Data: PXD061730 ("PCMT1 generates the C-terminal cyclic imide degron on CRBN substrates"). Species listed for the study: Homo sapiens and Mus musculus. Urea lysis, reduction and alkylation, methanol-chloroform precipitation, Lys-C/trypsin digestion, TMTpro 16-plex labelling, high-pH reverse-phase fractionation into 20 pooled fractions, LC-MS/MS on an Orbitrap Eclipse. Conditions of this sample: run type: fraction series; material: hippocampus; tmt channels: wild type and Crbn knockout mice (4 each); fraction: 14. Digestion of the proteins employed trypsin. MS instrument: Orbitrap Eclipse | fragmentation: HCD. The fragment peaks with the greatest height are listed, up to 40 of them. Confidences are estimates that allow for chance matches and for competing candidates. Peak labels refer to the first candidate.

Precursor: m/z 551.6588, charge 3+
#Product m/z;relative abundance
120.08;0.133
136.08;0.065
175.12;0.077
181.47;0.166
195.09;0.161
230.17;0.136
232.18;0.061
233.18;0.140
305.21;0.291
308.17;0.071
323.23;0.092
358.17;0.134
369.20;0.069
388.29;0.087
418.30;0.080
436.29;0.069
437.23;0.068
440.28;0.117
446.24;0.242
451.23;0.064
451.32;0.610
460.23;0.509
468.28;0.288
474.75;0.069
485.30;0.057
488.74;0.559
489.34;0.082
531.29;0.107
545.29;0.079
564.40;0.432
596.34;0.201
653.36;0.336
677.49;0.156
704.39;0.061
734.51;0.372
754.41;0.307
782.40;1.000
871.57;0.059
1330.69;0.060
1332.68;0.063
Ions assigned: 451.32 y1 | 564.40 y2 | 677.49 y3 | 734.51 y4 | 871.57 y5 | 436.29 y5(2+) | 468.28 b1 | 596.34 b2 | 653.36 b3 | 782.40 b4 | 460.23 b5(2+) | 488.74 b6(2+) | 545.29 b7(2+) | 451.23 b5-H2O(2+) | 440.28 a1 | 754.41 a4 | 195.09 internal HG | 308.17 internal HGL | 136.08 immonium Y | 305.21 whole tag
Candidate: [+304.2071]-YQGEHGLLK[+304.2071], 99%
Modified residues: a TMTpro tag on the N-terminus and a TMTpro tag on K9; Chemical formula: C63[13C]14H123N15[15N]4O20; Share of listed intensity explained: 74%; Bond coverage: 8 of 8; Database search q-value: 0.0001; Protein match: CCA tRNA nucleotidyltransferase 1, mitochondrial (Trnt1, Q8K1J6); Residues: 368-376; Measured neutral mass: 1651.955 Da